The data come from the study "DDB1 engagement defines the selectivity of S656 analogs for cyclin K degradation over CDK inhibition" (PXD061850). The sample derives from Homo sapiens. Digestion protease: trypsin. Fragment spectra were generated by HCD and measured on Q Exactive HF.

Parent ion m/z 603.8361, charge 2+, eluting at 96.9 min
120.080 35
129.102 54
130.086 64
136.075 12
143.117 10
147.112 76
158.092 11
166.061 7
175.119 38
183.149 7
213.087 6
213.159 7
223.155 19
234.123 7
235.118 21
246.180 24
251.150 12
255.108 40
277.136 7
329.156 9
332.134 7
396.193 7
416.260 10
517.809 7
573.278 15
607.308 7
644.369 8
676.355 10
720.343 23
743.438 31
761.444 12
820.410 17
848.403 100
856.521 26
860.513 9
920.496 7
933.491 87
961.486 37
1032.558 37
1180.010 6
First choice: (cam)-DRPFFAGLVK (moderate); alternatively D(cam)RPFFAGLVK (very low)
The doubt is over which residue is modified.
Peak identities (best match): 848.403 is b_7 | 933.491 is a_8 | 147.112 is y_1 | 130.086 is y_1-NH3 | 129.102 is y_1-H2O | 961.486 is b_8 | 120.080 is immonium F | 246.180 is y_2 | 720.343 is b_5 | 820.410 is a_7 | 573.278 is b_4 | 329.156 is b_2 | 396.193 is b_6++ | 517.809 is y_9++ | 213.159 is internal-LV